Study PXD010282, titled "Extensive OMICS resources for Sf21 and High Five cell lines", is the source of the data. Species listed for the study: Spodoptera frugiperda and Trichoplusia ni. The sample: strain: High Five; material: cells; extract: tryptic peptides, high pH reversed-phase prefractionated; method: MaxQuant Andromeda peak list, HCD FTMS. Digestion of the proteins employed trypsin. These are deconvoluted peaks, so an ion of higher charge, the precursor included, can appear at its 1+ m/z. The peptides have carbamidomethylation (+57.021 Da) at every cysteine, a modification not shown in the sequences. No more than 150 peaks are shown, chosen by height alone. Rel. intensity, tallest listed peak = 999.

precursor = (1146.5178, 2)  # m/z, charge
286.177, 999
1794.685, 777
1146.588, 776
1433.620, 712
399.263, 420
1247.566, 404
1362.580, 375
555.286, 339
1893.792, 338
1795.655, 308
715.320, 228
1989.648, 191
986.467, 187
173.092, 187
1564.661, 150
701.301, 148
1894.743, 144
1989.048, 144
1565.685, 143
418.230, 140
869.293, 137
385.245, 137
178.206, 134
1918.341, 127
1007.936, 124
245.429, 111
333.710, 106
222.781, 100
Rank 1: TAILVDDMADTCGTICHAAEK (confidence 0.99)
Theoretical neutral mass: 2291.0232 Da | Matched intensity: 55% | Bond coverage: 11 of 20 | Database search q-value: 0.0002 | Order not fixed by the main ion series: T1-A2, V5-D7, T11-C12, G13-I15, A18-K21
Interpreted peaks: [(286.18, "b3"), (1433.62, "y13"), (399.26, "b4"), (1247.57, "y11"), (1362.58, "y12"), (555.29, "y5"), (1893.79, "y17"), (715.32, "y6"), (986.47, "y9"), (173.09, "b2"), (1564.66, "y14"), (418.23, "y4")]